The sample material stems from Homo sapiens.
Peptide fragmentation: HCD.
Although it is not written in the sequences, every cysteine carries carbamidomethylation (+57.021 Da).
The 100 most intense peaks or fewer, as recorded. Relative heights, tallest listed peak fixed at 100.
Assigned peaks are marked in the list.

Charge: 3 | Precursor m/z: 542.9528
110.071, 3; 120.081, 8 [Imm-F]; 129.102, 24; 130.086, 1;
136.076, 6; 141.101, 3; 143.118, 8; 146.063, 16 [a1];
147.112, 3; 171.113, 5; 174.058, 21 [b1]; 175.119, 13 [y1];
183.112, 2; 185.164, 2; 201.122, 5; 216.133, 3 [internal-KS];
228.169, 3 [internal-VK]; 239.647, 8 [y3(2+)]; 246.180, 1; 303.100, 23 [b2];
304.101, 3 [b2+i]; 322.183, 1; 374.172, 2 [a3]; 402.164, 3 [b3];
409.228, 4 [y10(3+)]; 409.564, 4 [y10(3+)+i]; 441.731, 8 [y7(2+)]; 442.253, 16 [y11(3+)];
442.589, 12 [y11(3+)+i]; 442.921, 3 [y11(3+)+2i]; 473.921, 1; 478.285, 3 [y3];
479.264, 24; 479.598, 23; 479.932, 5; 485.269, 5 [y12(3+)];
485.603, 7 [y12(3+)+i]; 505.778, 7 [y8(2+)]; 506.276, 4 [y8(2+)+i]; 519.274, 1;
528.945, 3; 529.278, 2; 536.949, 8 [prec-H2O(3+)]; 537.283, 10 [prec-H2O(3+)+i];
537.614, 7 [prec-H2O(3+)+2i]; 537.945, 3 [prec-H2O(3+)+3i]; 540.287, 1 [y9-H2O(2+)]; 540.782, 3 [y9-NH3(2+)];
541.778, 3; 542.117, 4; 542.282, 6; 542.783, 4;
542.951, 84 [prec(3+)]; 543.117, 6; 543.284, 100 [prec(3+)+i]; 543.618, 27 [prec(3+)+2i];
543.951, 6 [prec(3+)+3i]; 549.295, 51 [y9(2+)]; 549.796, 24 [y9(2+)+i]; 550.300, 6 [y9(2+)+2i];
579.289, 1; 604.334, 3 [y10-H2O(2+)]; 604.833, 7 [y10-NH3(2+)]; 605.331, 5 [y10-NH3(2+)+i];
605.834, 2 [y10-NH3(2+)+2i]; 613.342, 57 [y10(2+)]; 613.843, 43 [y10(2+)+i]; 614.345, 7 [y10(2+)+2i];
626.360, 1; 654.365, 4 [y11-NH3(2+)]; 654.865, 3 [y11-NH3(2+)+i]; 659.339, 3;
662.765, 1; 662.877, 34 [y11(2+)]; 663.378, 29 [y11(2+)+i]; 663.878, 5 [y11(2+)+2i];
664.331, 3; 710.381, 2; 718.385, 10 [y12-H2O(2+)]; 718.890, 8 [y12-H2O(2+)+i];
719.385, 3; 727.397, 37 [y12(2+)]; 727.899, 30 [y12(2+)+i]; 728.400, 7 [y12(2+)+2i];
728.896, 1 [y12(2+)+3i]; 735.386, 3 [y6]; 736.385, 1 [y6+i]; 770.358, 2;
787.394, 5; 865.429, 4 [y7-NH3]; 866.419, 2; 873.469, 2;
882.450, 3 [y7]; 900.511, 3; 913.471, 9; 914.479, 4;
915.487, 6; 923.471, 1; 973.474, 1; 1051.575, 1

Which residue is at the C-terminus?
R = arginine.

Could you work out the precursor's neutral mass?
The expression (m/z − 1.00728) × 3 evaluates to 1625.837 Da.

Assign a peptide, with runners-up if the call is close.
[Acetyl]-MEVKSKFGAEFRR [99%]